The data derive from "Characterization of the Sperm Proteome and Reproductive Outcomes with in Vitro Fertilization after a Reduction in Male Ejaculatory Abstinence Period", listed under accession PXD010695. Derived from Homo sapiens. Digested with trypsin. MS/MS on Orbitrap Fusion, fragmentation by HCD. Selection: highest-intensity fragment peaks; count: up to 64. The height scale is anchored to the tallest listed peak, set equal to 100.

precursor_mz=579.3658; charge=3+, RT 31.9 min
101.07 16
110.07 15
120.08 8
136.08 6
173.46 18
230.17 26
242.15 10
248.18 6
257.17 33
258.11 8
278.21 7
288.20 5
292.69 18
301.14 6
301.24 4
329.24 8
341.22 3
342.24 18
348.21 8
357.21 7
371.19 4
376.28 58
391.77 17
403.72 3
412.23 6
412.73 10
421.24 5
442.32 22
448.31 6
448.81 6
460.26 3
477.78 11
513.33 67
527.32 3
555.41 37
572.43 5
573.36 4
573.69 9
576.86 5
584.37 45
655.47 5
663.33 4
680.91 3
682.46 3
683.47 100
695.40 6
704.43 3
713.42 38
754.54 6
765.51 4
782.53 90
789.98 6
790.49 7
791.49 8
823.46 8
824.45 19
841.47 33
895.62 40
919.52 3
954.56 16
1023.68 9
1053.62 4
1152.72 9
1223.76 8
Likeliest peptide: (tmt)-VLLQVLQEAHK(tmt) (very strong)
Mods: a TMT 6/10/11-plex tag on the N-terminus and a TMT 6/10/11-plex tag on K11 | Chemical formula: C74[13C]8H140N18[15N]2O20 | Calculated mass: 1735.0762 Da | Precursor error: -0.4 ppm | Matched intensity: 85% | Backbone bonds with an ion: 10 of 10 | From protein: Sperm-associated antigen 17 (SPAG17, Q6Q759) | Location: 792-802 | Neutral mass: 1735.076 Da
Annotated peaks: imm. Q = 101.07; imm. H = 110.07; cleaved tag = 230.17; LQ internal = 242.15; y2²⁺ = 257.17; QE internal = 258.11; y3²⁺ = 292.69; a1 = 301.24; b1 = 329.24; LQV internal = 341.22; y4-H2O²⁺ = 348.21; y4²⁺ = 357.21; LQE internal = 371.19; y1 = 376.28; y5-H2O²⁺ = 412.23; y5-NH3²⁺ = 412.73; y5²⁺ = 421.24; b2 = 442.32; y6²⁺ = 477.78; y2 = 513.33; y7²⁺ = 527.32; b3 = 555.41; prec-H2O³⁺ = 573.36; prec-NH3³⁺ = 573.69; y3 = 584.37; a4 = 655.47; b10²⁺ = 680.91; b4 = 683.47; y4-H2O = 695.40; y10²⁺ = 704.43; y4 = 713.42; a5 = 754.54; b5-NH3 = 765.51; b5 = 782.53; y5-H2O = 823.46; y5-NH3 = 824.45; y5 = 841.47; b6 = 895.62; y6 = 954.56; b7 = 1023.68; y7 = 1053.62; b8 = 1152.72; b9 = 1223.76